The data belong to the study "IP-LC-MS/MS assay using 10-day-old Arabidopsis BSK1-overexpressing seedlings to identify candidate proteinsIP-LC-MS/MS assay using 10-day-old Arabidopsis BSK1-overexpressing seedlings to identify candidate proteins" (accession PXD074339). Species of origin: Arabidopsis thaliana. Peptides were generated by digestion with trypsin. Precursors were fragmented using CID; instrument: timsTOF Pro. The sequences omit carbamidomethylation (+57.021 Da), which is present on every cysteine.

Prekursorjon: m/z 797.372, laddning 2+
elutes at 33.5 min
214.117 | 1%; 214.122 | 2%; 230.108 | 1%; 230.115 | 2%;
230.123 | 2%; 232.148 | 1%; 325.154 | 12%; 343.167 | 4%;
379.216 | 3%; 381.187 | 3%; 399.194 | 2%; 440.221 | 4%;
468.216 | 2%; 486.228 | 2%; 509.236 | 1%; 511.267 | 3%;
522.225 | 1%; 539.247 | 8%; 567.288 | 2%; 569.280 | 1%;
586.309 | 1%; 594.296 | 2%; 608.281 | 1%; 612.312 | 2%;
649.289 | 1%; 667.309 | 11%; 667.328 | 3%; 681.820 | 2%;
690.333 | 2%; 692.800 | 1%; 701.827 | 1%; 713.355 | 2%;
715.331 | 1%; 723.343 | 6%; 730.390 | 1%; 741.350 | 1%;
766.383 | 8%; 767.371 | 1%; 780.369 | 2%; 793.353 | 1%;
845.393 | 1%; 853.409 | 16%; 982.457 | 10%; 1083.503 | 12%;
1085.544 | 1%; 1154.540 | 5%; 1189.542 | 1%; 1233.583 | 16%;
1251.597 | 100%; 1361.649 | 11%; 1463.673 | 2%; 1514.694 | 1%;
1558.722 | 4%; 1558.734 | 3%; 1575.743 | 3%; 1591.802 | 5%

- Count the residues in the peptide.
  The peptide is 14 residues long.

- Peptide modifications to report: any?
  Yes; acetylation on the N-terminus.

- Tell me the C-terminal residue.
  That is arginine (R).

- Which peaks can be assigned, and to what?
  232.15 = y2, 379.22 = y3, 539.25 = y4, 667.31 = y5, 766.38 = y6, 853.41 = y7, 982.46 = y8, 1083.50 = y9, 1154.54 = y10, 1251.60 = y11, 690.33 = y12 2+, 343.17 = b3, 440.22 = b4, 612.31 = b6, 741.35 = b7, 522.23 = y4-NH3, 1233.58 = y11-H2O, 1361.65 = y12-H2O, 681.82 = y12-NH3 2+, 1463.67 = y13-NH3, 325.15 = b3-H2O, 594.30 = b6-H2O, 723.34 = b7-H2O, 713.36 = a7, 230.12 = internal TQ, 399.19 = internal PATE, 486.23 = internal PATES

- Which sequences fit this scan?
  (+42.01)-ATQPATESVQCFGR
Conf.: near certain, 99%
Could also be: -

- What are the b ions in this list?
  b3, b4, b6 and b7.